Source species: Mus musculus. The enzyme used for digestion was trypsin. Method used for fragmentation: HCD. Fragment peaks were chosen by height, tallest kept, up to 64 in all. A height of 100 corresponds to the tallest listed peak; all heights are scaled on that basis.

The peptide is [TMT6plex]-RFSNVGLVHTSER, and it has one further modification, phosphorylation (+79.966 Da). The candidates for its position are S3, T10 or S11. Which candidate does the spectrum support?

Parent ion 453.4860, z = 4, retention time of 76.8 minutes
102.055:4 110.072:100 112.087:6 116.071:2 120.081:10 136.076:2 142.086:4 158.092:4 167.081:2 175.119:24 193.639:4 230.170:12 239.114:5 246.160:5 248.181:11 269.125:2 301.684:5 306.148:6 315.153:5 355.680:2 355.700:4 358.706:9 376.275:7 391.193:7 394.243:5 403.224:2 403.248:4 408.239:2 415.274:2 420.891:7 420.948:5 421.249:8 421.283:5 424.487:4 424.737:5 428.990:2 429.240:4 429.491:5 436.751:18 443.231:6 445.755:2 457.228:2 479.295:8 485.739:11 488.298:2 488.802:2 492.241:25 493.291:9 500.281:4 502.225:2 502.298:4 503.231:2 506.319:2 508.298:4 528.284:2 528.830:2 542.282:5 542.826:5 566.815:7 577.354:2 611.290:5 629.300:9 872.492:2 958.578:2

S3 fits b_6++ at 485.739, y_4 at 492.241 and y_5 at 629.300; the alternative, T10, fails to. Modification at S3 explains b_6++ at 485.739, y_4 at 492.241 and y_5 at 629.300; modification at S11 does not. The site is S3: [TMT6plex]-RFS[Phospho]NVGLVHTSER.

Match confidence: confident, 99%
Marked peaks: 175.119: y_1, 391.193: y_3, 492.241: y_4, 629.300: y_5, 315.153: y_5++, 193.639: b_1++, 457.228: b_5++, 485.739: b_6++, 542.282: b_7++, 158.092: y_1-NH3, 611.290: y_5-H2O, 306.148: y_5-H2O++, 355.680: y_6-H2O++, 301.684: b_3-H3PO4++, 358.706: b_4-H3PO4++, 408.239: b_5-H3PO4++, 872.492: b_6-H3PO4, 436.751: b_6-H3PO4++, 493.291: b_7-H3PO4++, 542.826: b_8-H3PO4++, 428.990: precursor-H3PO4++++, 239.114: int HT, 102.055: imm. E, 110.072: imm. H, 112.087: imm. R-NH3, 120.081: imm. F, 230.170: whole tag, 429.240: precursor-H3PO4++++ M+1, 429.491: precursor-H3PO4++++ M+2